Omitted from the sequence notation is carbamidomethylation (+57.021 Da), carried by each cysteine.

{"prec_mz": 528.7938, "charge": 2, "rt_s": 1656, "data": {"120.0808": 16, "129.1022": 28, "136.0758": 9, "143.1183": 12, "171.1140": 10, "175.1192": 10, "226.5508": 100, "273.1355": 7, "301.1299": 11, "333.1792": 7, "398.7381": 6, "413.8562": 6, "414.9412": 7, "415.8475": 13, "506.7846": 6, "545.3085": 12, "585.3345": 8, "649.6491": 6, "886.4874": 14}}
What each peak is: y7+ = 886.4874; y4+ = 545.3085; a2+ = 143.1183; y1+ = 175.1192; b2+ = 171.1140
Best hit: AVNNIIQER
Conf.: 80%

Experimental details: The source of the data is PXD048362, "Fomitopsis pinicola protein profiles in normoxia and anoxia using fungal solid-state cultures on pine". The sample was prepared from Fomitopsis pinicola. Cleavage enzyme: trypsin. Spectrometer: Orbitrap Exploris 480.